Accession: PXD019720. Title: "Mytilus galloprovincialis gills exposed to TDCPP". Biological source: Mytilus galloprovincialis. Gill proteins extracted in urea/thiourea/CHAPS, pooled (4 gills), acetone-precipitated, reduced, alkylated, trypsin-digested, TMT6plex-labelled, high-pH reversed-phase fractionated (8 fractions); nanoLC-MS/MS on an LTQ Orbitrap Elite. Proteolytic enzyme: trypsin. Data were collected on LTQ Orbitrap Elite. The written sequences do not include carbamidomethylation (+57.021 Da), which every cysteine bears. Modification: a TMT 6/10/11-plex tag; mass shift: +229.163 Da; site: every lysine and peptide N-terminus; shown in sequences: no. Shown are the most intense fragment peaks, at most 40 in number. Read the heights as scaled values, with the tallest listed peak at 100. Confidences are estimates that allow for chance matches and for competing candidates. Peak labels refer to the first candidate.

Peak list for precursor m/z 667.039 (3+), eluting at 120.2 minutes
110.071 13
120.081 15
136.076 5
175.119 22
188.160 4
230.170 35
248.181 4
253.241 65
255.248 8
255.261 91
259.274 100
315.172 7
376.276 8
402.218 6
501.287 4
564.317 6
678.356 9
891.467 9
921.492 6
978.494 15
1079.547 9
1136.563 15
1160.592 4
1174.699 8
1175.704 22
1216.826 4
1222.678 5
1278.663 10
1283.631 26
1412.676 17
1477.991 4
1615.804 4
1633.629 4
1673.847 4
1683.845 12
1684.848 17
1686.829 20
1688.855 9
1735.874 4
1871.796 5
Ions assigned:
y1 +R	175.119
y4 +LFE	564.317
y5 +N	678.356
y8 +GGV	891.467
y9 +S	978.494
y10 +T	1079.547
y11 +G	1136.563
y12 +F	1283.631
y13 +E	1412.676
b8	1222.678
F immonium	120.081
whole tag	230.170
Top candidate: KEFGTSGGVNLFER [confident, 99%]
Modified residues: only the fixed ones; Monoisotopic mass: 1998.0940 Da; Explained intensity: 29%; Bond coverage: 10 of 13; Protein: Uncharacterized protein (MGAL_10B070356, A0A8B6F9E0); Protein positions: 32-45; Residues whose order the peaks leave open: L11-E13